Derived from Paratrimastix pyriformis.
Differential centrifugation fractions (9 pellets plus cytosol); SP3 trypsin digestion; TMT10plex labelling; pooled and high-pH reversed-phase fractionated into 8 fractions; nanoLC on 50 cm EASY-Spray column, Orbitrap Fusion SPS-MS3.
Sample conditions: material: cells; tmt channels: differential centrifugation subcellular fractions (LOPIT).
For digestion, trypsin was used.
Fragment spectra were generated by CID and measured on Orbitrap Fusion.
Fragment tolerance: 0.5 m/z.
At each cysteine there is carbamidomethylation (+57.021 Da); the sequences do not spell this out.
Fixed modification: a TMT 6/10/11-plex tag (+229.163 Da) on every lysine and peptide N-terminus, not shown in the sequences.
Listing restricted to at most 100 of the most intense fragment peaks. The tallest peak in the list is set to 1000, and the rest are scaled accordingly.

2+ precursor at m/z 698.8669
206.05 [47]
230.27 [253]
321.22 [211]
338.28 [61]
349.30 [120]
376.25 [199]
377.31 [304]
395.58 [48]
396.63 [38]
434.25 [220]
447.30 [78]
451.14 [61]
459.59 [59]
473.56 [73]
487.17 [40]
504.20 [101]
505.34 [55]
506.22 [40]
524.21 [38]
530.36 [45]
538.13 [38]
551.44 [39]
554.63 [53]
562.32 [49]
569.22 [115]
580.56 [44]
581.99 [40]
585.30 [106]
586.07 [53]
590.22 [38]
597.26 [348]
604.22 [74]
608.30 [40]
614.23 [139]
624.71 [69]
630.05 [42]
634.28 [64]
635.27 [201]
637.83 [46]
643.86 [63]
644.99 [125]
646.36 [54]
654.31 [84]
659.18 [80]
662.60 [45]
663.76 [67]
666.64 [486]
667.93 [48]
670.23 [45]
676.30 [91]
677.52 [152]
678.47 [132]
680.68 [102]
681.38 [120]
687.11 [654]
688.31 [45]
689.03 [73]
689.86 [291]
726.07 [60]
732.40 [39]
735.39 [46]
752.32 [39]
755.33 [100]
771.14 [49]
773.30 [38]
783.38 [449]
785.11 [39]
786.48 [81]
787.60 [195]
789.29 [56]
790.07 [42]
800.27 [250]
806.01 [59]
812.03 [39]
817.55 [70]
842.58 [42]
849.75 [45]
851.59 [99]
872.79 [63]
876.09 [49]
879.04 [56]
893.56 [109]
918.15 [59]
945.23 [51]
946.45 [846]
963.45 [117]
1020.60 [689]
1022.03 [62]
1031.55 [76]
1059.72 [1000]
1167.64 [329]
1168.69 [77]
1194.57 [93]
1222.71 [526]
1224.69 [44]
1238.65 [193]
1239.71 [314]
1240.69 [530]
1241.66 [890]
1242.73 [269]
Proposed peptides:
* FGYWYLYR [99%]
Molecular formula: C69[13C]4H94N13[15N]O14 | Calculated mass: 1395.7178 Da | Cleavages seen: 7 of 7 | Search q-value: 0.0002 | Observed mass: 1395.719 Da | Order not fixed by the main ion series: none
Matched peaks: 321.22 = y2-NH3; 338.28 = y2; 349.30 = a1; 377.31 = b1; 434.25 = b2; 451.14 = y3; 569.22 = a3; 597.26 = b3; 614.23 = y4; 689.86 = p-H2O 2+; 783.38 = b4; 800.27 = y5; 946.45 = b5; 963.45 = y6; 1020.60 = y7; 1059.72 = b6; 1194.57 = a7; 1222.71 = b7